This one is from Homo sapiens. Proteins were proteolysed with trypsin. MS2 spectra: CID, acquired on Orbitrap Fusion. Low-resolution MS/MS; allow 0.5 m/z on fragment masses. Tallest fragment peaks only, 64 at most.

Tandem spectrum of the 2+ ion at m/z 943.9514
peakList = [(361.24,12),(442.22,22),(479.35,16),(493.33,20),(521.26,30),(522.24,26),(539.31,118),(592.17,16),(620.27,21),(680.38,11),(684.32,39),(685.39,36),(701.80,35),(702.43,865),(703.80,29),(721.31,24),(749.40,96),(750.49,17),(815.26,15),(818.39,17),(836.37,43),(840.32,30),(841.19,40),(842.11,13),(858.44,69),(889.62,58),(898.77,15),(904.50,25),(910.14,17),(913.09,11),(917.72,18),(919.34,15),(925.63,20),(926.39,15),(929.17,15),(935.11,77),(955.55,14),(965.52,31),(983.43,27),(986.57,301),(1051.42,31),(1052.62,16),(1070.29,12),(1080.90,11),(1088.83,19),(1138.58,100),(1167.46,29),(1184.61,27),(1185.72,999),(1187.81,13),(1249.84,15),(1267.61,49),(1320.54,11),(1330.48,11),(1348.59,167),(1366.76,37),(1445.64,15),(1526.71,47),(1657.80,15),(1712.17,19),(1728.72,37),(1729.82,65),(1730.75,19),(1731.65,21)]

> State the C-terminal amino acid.
It is arginine (R).

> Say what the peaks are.
m/z 442.22: y4
m/z 539.31: y5 +P
m/z 702.43: y6 +Y
m/z 904.50: y8 +SD
m/z 1051.42: y9 +F
m/z 1138.58: y10 +S
m/z 1267.61: y11 +E
m/z 1366.76: y12 +V
m/z 1526.71: y13 +C(+57.02)
m/z 361.24: b1 +(+229.16)-M
m/z 521.26: b2 +C(+57.02)
m/z 620.27: b3 +V
m/z 749.40: b4 +E
m/z 836.37: b5 +S
m/z 983.43: b6 +F
m/z 1185.72: b8 +SD
m/z 1348.59: b9 +Y
m/z 1445.64: b10 +P
m/z 818.39: b5-H2O
m/z 965.52: b6-H2O
m/z 1167.46: b8-H2O
m/z 493.33: a2
m/z 721.31: a4
m/z 935.11: prec-H2O++
m/z 750.49: b4 13C

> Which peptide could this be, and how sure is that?
(+229.16)-MC(+57.02)VESFSDYPPLGR
Reliability: 99%

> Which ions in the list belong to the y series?
y4, y5, y6, y8, y9, y10, y11, y12 and y13.

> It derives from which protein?
Elongation factor 1-alpha 1 (EEF1A1, P68104), residues 410 to 423; number of other genes with the same peptide: 1.

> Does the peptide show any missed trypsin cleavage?
Zero.